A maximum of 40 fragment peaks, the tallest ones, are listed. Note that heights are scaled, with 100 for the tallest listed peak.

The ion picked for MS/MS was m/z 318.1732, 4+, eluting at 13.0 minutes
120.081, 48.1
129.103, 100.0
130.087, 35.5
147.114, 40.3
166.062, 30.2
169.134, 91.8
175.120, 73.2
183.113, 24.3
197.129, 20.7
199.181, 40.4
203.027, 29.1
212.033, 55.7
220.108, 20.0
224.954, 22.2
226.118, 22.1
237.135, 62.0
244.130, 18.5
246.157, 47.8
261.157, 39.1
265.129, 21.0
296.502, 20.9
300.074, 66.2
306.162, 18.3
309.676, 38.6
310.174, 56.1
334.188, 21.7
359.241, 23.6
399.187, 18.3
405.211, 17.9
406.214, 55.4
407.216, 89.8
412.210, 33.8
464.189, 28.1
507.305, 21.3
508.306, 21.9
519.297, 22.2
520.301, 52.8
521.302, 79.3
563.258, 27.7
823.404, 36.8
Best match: IPVHPNDHVNK
Probability: 90%
Competing matches: none in contention
Modified residues: none | Elemental formula: C56H88N18O16 | Calculated monoisotopic mass: 1268.6626 Da | Share of listed intensity explained: 19% | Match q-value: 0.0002 | Protein match: Fumarate hydratase, mitochondrial (FH, P07954) | Residues: 173-183 | Organism: Homo sapiens | Precursor neutral mass: 1268.664 Da
Peak annotations:
120.081, 48.1 <none>
129.103, 100.0 <y1-H2O>
130.087, 35.5 <y1-NH3>
147.114, 40.3 <y1>
166.062, 30.2 <none>
169.134, 91.8 <none>
175.120, 73.2 <none>
183.113, 24.3 <none>
197.129, 20.7 <none>
199.181, 40.4 <none>
203.027, 29.1 <none>
212.033, 55.7 <none>
220.108, 20.0 <none>
224.954, 22.2 <none>
226.118, 22.1 <none>
237.135, 62.0 <none>
244.130, 18.5 <y2-NH3>
246.157, 47.8 <none>
261.157, 39.1 <y2>
265.129, 21.0 <none>
296.502, 20.9 <none>
300.074, 66.2 <none>
306.162, 18.3 <none>
309.676, 38.6 <none>
310.174, 56.1 <none>
334.188, 21.7 <none>
359.241, 23.6 <none>
399.187, 18.3 <none>
405.211, 17.9 <none>
406.214, 55.4 <none>
407.216, 89.8 <none>
412.210, 33.8 <y7++>
464.189, 28.1 <none>
507.305, 21.3 <none>
508.306, 21.9 <none>
519.297, 22.2 <none>
520.301, 52.8 <none>
521.302, 79.3 <none>
563.258, 27.7 <none>
823.404, 36.8 <y7>

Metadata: Sample species: Homo sapiens. Recorded for this sample: material: conditioned medium; extract: GFP-trap immunoprecipitation after DTBP cross-linking. Proteolysis was carried out with trypsin. The fragmentation method was HCD, and the measurements were made on Q Exactive HF.